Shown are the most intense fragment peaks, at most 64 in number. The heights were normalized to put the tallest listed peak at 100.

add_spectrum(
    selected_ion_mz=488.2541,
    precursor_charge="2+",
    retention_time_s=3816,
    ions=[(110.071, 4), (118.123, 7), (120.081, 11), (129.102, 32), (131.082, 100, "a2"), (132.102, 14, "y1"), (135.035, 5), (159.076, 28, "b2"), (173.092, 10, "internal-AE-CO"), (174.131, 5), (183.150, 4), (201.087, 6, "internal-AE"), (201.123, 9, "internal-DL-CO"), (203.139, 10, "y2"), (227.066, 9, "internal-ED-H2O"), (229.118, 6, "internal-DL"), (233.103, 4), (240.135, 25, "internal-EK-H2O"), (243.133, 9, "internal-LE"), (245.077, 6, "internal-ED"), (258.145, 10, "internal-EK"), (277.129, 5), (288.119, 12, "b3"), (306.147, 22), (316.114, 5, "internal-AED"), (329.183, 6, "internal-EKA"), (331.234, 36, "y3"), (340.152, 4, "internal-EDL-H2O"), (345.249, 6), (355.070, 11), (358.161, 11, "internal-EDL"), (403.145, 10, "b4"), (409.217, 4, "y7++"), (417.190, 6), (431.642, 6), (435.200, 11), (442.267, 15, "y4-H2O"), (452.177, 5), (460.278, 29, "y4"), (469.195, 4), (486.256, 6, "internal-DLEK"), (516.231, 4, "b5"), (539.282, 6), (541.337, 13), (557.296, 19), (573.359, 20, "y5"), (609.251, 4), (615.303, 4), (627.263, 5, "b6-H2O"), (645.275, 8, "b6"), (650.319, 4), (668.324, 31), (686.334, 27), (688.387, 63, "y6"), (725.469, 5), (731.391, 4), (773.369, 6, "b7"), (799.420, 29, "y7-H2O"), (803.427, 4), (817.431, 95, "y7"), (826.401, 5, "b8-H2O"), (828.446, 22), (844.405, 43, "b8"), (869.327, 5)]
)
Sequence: SAEDLEKAL - secure, 99%
PTMs: none
Formula: C41H70N10O17
Monoisotopic mass: 974.4920 Da
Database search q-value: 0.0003
Protein's organism: Homo sapiens
Neutral mass: 974.494 Da

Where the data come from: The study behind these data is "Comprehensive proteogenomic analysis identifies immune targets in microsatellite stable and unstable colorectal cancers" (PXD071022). Species sampled: Homo sapiens. Sample conditions: material: primary tumor tissue (rectum); clinical group: rectum adenocarcinoma; extract: HLA class I peptides (W6/32 immunoprecipitation). There was no protease digestion in this experiment. Data acquired on Orbitrap Ascend.